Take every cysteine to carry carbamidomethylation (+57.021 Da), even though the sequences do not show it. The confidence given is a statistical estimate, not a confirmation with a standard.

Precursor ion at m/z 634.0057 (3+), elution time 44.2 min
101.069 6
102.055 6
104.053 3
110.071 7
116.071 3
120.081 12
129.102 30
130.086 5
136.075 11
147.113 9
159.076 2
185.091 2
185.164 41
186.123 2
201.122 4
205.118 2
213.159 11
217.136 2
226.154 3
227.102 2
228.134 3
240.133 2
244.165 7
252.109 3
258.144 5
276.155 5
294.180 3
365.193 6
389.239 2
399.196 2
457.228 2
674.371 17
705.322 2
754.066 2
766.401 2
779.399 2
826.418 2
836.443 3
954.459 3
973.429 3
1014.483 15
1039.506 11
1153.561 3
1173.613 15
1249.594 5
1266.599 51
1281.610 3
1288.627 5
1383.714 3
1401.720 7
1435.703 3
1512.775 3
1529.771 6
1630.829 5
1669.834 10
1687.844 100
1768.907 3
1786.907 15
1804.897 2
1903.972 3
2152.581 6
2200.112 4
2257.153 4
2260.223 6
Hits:
* LVGTQIDLRDDPSTIEK (prob. 99%)
Mods: none
Molecular formula: C81H138N22O30
Precursor error: +0.2 ppm
Intensity explained: 58%
Bonds covered: 11 of 16
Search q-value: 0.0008
Protein's organism: Mus musculus
Peaks accounted for:
102.055  imm(E)
129.102  y1-H2O
130.086  y1-NH3
147.113  y1
159.076  internal GT
185.091  internal PS
185.164  a2
213.159  b2
258.144  y2-H2O
276.155  y2
389.239  y3
674.371  y6
1173.613  y10
1288.627  y11
1383.714  y12-H2O
1401.720  y12
1529.771  y13
1630.829  y14
1669.834  y15-H2O
1687.844  y15
1768.907  y16-H2O
1786.907  y16

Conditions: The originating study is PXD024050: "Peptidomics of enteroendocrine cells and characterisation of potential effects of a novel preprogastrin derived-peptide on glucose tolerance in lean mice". The sample was sourced from Mus musculus. Take into account that no protease digestion was applied to these peptides. The mass spectrometer used for acquisition was Q Exactive.